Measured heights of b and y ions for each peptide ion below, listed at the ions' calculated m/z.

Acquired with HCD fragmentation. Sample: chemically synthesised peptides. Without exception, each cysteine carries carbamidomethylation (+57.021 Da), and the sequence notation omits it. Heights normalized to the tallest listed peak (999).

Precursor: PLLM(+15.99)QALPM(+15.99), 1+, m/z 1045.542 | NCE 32
166.053	20	y1
211.144	150	b2
263.106	330	y2
324.228	210	b3
376.190	70	y3
471.264	390	b4
599.322	340	b5
670.359	999	b6
783.443	400	b7
880.496	30	b8

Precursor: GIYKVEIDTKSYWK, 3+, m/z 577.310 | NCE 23
147.113	100	y1
171.113	60	b2
333.192	20	y2
334.176	40	b3
356.195	20	y5(2+)
406.719	999	y6(2+)
462.271	30	b4
464.232	50	y7(2+)
496.255	20	y3
520.774	130	y8(2+)
561.340	30	b5
574.322	40	b10(2+)
583.287	150	y4
585.295	30	y9(2+)
634.830	150	y10(2+)
690.382	120	b6
698.877	130	y11(2+)
699.369	100	b12(2+)
711.382	50	y5
780.409	330	y12(2+)
792.409	40	b13(2+)
803.466	20	b7
812.430	20	y6
918.493	310	b8
927.457	40	y7
1019.541	20	b9

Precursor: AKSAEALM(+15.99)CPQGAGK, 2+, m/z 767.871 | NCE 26
200.139	999	b2
204.134	666	y2
332.193	666	y4
487.251	666	b5
557.304	999	y6
558.288	666	b6
671.372	666	b7
717.335	999	y7
818.408	666	b8
864.370	999	y8
977.454	666	y9
978.438	666	b9
1048.491	999	y10
1177.534	666	y11
1248.571	333	y12
1331.608	333	b13
1335.603	999	y13

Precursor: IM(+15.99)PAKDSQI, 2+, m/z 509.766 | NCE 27
132.102	20	y1
261.127	310	b2
379.706	60	y7(2+)
444.218	20	b8(2+)
453.223	70	y8(2+)
590.314	30	y5
661.352	20	y6
758.404	999	y7
887.429	20	b8
905.440	20	y8